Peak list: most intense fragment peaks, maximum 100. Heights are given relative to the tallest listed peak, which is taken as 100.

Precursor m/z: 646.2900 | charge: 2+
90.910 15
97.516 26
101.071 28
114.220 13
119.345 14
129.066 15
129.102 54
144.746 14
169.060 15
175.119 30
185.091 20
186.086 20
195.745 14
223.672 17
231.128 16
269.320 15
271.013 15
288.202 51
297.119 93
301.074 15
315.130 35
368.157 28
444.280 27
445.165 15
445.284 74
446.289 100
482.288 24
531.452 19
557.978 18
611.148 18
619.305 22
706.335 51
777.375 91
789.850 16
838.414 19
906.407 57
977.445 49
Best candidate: EGQAEASESDIR (0.99)
Modifications: none
Formula: C50H82N16O24
Bond coverage: 7 of 11
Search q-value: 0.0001
Measured neutral mass: 1290.565 Da
Peak identities:
Q immonium 101.071
b2-18 169.060
y1 175.119
int. GQ 186.086
y2 288.202
b3-18 297.119
b3 315.130
b4-18 368.157
y5 619.305
y6 706.335
y7 777.375
y8 906.407
y9 977.445

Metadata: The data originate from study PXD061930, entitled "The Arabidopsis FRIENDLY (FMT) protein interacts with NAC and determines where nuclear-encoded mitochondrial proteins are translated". Taxonomy: Arabidopsis thaliana. The sample: material: seedlings; time: 8 days growth, 6 h biotin labelling; medium: liquid medium; extract: streptavidin-purified biotinylated proteins, on-bead trypsin digest. Digest: trypsin. Acquisition was done on Q Exactive Plus.